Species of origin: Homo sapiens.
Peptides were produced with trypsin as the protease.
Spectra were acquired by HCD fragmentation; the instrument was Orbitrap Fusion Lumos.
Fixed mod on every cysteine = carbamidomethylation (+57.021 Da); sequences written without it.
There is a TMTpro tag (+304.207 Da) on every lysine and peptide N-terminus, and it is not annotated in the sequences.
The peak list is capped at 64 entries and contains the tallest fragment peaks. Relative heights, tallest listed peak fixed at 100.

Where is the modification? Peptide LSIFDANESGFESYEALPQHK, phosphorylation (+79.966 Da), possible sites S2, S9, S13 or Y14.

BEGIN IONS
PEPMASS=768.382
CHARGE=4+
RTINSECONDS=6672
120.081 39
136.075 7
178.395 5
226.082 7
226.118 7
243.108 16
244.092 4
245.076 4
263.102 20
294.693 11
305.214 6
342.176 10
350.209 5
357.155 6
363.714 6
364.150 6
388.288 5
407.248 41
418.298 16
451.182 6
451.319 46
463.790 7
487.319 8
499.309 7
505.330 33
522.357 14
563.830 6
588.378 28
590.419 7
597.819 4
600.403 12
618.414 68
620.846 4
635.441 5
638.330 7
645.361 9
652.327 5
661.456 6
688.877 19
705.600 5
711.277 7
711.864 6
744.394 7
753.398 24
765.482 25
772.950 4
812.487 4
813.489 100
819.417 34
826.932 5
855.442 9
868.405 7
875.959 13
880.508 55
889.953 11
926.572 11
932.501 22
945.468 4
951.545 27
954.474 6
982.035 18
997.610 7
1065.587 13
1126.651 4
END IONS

The fragment evidence, y(9) 2+ at 688.877, y(10) 2+ at 753.398 and y(12) 2+ at 855.442, agrees with S9 but not with S13. Ion(s) y(9) 2+ at 688.877, y(10) 2+ at 753.398 and y(12) 2+ at 855.442: match for S9, no match for Y14. Supporting ion data: b(2) at 505.330, b(3) at 618.414 and b(5) at 880.508. Fit: S9, not S2. The modification is assigned to S9: LSIFDANES[Phospho]GFESYEALPQHK.

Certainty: 0.99
Explained peaks:
F immonium	120.081
Y immonium	136.075
internal NE-H2O	226.082
internal PQ	226.118
internal NE	244.092
internal FD	263.102
y(2) 2+	294.693
intact tag	305.214
y(3)-NH3 2+	350.209
internal FES	364.150
y(4) 2+	407.248
b(1)	418.298
internal SYEA	451.182
y(1)	451.319
y(5) 2+	463.790
b(2)-H2O	487.319
y(6) 2+	499.309
b(2)	505.330
y(7) 2+	563.830
y(2)	588.378
a(3)	590.419
b(3)-H2O	600.403
b(3)	618.414
y(8) 2+	645.361
y(9) 2+	688.877
y(10)-H2O 2+	744.394
y(10) 2+	753.398
b(4)	765.482
y(4)	813.489
y(11) 2+	826.932
y(12) 2+	855.442
b(5)	880.508
y(13)-H3PO4 2+	889.953
y(5)	926.572
b(6)	951.545
y(14)-H3PO4 2+	954.474
y(6)	997.610
b(7)	1065.587
y(7)	1126.651